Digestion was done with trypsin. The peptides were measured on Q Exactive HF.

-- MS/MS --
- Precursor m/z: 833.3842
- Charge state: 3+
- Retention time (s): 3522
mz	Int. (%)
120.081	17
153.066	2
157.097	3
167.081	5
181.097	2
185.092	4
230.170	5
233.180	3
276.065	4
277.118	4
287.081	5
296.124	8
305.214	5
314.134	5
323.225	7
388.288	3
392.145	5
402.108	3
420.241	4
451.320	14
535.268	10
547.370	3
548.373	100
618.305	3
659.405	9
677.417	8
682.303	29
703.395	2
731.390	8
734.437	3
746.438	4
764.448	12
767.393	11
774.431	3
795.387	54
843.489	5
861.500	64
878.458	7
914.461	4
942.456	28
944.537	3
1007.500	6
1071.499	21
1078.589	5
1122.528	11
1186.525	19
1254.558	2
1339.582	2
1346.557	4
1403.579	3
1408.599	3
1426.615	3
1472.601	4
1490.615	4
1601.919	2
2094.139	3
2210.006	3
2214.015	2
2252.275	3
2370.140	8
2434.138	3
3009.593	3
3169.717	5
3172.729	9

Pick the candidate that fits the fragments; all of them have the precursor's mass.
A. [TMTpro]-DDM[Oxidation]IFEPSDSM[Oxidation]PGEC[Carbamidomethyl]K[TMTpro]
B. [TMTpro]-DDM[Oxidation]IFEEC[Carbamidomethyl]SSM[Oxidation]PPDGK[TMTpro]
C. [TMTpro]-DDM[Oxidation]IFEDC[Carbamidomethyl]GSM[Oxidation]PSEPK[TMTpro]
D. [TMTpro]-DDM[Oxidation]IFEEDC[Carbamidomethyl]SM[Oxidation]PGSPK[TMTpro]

[TMTpro]-DDM[Oxidation]IFEDC[Carbamidomethyl]GSM[Oxidation]PSEPK[TMTpro], labeled C. Count of matched b and y ions: 7 for A, 7 for B, 15 for C and 8 for D.

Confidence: high
Marked peaks: {"451.320": "y1", "548.373": "y2", "677.417": "y3", "764.448": "y4", "861.500": "y5", "420.241": "b1", "535.268": "b2", "682.303": "b3", "795.387": "b4", "942.456": "b5", "1071.499": "b6", "1186.525": "b7", "1346.557": "b8", "1403.579": "b9", "1490.615": "b10", "659.405": "y3-H2O", "746.438": "y4-H2O", "843.489": "y5-H2O", "944.537": "y6-CH4SO", "618.305": "b3-CH4SO", "731.390": "b4-CH4SO", "878.458": "b5-CH4SO", "1007.500": "b6-CH4SO", "1122.528": "b7-CH4SO", "1339.582": "b9-CH4SO", "1426.615": "b10-CH4SO", "1472.601": "b10-H2O", "767.393": "a4", "914.461": "a5", "157.097": "internal-PS-CO", "167.081": "internal-PS-H2O", "185.092": "internal-PS", "276.065": "internal-DC[Carbamidomethyl]", "277.118": "internal-FE", "296.124": "internal-PSE-H2O", "314.134": "internal-PSE", "392.145": "internal-FED", "120.081": "imm. F", "305.214": "intact tag"}